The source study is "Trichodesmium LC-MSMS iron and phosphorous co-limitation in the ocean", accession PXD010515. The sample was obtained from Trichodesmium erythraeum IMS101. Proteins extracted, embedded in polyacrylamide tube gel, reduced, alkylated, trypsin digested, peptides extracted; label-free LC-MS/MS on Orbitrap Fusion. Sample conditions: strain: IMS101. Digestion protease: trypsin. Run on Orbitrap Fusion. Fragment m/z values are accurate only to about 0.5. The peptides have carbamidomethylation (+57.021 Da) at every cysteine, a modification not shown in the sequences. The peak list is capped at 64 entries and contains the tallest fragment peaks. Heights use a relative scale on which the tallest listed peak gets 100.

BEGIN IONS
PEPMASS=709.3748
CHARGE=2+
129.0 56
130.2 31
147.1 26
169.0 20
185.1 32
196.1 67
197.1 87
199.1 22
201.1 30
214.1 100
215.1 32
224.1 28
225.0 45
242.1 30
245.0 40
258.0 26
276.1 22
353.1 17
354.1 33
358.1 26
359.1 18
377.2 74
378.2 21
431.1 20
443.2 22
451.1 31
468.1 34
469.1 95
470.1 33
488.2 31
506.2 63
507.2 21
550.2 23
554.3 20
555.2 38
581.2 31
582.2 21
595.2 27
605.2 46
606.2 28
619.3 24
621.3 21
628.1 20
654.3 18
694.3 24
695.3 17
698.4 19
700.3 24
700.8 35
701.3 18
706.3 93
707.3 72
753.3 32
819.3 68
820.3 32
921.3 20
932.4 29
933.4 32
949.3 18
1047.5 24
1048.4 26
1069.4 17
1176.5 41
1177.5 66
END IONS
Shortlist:
* QIEDLLTVETEK (99%)
PTMs: none
Chemical formula: C61H104N14O24
Theoretical neutral mass: 1416.7348 Da
Precursor error: +0.2 ppm
Bond coverage: 10 of 11
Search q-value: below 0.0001
Species: Trichodesmium erythraeum
Observed mass: 1416.735 Da
Residues whose order the peaks leave open: Q1-I2
Peak identities: 147.1 -> y1, 276.1 -> y2, 377.2 -> y3, 506.2 -> y4, 605.2 -> y5, 706.3 -> y6, 819.3 -> y7, 932.4 -> y8, 1047.5 -> y9, 1176.5 -> y10, 242.1 -> b2, 129.0 -> y1-H2O, 258.0 -> y2-H2O, 224.1 -> b2-H2O, 225.0 -> b2-NH3, 353.1 -> b3-H2O, 468.1 -> b4-H2O, 469.1 -> b4-NH3, 581.2 -> b5-H2O, 694.3 -> b6-H2O, 214.1 -> a2, 354.1 -> b3-NH3 or y6++, 700.3 -> p-H2O++, 378.2 -> y3 M+1, 470.1 -> b4-NH3 M+1, 507.2 -> y4 M+1, 820.3 -> y7 M+1